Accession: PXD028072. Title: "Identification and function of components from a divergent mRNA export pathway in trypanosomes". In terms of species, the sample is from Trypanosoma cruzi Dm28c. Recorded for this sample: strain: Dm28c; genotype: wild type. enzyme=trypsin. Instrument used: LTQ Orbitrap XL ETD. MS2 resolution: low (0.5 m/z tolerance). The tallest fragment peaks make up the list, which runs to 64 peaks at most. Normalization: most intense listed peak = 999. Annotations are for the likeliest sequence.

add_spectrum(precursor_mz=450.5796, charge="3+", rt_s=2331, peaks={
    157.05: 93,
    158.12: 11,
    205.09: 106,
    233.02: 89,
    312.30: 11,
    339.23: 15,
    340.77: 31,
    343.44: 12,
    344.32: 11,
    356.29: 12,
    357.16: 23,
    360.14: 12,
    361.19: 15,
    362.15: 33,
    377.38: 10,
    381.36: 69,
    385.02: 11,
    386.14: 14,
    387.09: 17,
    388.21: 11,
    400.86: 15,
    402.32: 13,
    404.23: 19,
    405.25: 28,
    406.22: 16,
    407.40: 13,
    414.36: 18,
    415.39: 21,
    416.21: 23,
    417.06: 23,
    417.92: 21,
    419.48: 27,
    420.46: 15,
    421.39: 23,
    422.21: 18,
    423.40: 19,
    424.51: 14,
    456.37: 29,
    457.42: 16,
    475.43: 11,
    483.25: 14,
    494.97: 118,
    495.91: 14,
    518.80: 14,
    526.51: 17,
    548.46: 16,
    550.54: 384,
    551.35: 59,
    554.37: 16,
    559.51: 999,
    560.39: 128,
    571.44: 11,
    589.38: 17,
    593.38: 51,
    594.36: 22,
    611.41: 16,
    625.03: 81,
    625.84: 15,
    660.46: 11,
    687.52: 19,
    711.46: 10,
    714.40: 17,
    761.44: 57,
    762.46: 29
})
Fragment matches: 456.37 [y4]; 593.38 [y5 +H]; 761.44 [y7 +PA]; 381.36 [y7²⁺]; 494.97 [y9²⁺ +IN]; 559.51 [y10²⁺ +E]; 625.03 [y11²⁺ +M]; 233.02 [b2 +TM]; 362.15 [b3 +E]; 550.54 [y10-H2O²⁺]; 205.09 [a2]; 594.36 [y5 isotope]; 762.46 [y7 isotope]
Top hit: TMEINPAHPIVK 0.99
Modifications: none
Molecular formula: C60H100N16O17S
Calculated monoisotopic mass: 1348.7173 Da
Bond coverage: 6 of 11
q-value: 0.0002